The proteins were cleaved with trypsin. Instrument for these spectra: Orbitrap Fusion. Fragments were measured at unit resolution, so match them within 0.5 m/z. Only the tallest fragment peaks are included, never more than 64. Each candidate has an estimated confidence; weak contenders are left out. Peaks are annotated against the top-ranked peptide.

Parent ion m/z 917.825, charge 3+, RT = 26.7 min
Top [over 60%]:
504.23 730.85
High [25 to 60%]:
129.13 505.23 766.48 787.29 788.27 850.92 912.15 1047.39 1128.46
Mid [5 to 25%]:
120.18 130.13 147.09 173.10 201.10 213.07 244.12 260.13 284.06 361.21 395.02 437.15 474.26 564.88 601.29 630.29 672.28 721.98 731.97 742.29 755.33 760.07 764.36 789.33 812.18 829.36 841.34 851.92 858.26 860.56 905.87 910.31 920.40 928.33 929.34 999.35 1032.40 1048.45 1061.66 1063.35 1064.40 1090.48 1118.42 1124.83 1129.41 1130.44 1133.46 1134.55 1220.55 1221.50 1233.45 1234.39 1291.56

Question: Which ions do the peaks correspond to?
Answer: y1 = 147.09; y2 = 260.13; y3 = 361.21; y4 = 474.26; y6 = 630.29; y10 = 1032.40; y11 = 1133.46; y12 = 1220.55; y13 = 1291.56; b4 = 504.23; b5 = 601.29; b7 = 755.33; b9 = 1047.39; b10 = 1118.42; b11 = 1233.45; b13^2+ = 730.85; b14^2+ = 766.48; b16^2+ = 860.56; b20^2+ = 1061.66; b13-18^2+ = 721.98; a1 or y1-18 = 129.13; y15^2+ or b22^3+ = 760.07; a10 or b21^2+ = 1090.48; b4 isotope = 505.23; b9 isotope = 1048.45; y11 isotope = 1134.55; y12 isotope = 1221.50; b11 isotope = 1234.39

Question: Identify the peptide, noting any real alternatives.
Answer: RYALPPGYEADKVASTLSSDGVLTIK
Probability: 0.99

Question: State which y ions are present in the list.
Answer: y1, y2, y3, y4, y6, y10, y11, y12 and y13.

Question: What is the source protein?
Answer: Heat shock protein 23 (Hsp23, P02516, Drosophila melanogaster), residues 117 to 142.

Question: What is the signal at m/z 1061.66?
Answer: m/z 1061.66: b20^2+, the first 20 residues (RYALPPGYEADKVASTLSSD), charge 2+.

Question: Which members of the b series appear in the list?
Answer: b4, b5, b7, b9, b10, b11, b13, b14, b16 and b20.